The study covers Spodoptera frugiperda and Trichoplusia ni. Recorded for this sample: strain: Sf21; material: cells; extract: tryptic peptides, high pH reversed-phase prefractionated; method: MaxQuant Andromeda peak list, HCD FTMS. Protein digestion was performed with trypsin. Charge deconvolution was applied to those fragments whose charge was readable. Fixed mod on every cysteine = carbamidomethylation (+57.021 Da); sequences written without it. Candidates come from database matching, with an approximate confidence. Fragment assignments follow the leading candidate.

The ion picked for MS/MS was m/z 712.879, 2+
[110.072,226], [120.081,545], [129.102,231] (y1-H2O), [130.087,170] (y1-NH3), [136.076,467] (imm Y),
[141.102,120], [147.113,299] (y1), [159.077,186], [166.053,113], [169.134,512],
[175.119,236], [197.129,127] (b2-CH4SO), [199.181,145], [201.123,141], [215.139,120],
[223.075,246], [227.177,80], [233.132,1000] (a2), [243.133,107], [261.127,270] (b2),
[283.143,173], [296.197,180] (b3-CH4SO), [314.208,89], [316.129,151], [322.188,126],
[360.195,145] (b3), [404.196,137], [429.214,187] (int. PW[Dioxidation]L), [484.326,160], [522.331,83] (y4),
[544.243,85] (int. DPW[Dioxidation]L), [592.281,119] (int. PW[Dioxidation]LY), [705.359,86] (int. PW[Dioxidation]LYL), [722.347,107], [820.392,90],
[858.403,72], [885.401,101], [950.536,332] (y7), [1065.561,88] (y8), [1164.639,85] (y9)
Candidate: M[Oxidation]IVDPW[Dioxidation]LYLVK
How sure: 0.85
Modified residues: oxidation on M1 and dioxidation on W6; Matched intensity: 50%; Cleavages seen: 5 of 10; Precursor neutral mass: 1423.743 Da